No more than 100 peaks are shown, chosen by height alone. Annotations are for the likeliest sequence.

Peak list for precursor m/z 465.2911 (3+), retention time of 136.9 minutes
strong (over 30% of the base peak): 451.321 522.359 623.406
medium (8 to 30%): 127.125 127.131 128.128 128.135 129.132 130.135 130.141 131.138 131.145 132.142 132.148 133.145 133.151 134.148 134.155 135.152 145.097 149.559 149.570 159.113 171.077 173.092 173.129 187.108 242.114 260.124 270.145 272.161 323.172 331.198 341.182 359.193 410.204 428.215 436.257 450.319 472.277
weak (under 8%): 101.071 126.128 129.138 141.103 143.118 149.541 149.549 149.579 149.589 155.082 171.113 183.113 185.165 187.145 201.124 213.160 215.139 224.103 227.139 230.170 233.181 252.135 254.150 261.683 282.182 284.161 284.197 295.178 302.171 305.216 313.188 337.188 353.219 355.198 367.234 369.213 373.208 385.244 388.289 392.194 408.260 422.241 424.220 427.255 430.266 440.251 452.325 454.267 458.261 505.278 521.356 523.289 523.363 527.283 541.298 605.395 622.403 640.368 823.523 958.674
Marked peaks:
451.321,y(1) +K(tmtpro)
522.359,y(2) +A
261.683,y(2)(2+)
623.406,y(3) +T
823.523,y(5) +SI
187.108,b(2) +VS
359.193,b(4) +TA
458.261,b(5) +V
605.395,y(3)-18
270.145,b(3)-18
341.182,b(4)-18
440.251,b(5)-18
640.368,b(7)-18
159.113,a(2)
331.198,a(4)
430.266,a(5)
143.118,AV-28 internal
145.097,TA-28 internal
155.082,TA-18 internal
171.113,AV internal
173.092,TA internal
173.129,LS-28 internal
183.113,LS-18 internal
185.165,VL-28 internal
187.145,IT-28 internal
201.124,LS internal
213.160,VL internal
215.139,IT internal
242.114,STA-18 internal
254.150,TAV-18 internal
260.124,STA internal
272.161,TAV internal
284.161,SIT-18 internal
284.197,AVL internal
302.171,SIT internal
373.208,SITA internal
385.244,TAVL internal
305.216,tag ion
126.128,reporter
127.125,reporter
127.131,reporter
128.128,reporter
128.135,reporter
129.132,reporter
129.138,reporter
130.135,reporter
130.141,reporter
131.138,reporter
131.145,reporter
132.142,reporter
132.148,reporter
133.145,reporter
133.151,reporter
134.148,reporter
134.155,reporter
135.152,reporter
452.325,y(1) M+1
523.363,y(2) M+1
Candidates:
* VSTAVLSITAK(tmtpro) - 0.99
Calculated mass: 1392.8513 Da
Mass error: +0.1 ppm
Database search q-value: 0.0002
Neutral mass: 1392.851 Da
Stretches of unproven order: V1-S2, T3-A4, S7-I8

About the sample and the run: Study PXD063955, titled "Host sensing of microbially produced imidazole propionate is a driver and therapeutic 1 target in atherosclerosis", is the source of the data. The sample derives from Mus musculus. The proteins underwent trypsin digestion. Run on Orbitrap Fusion, fragmented with HCD.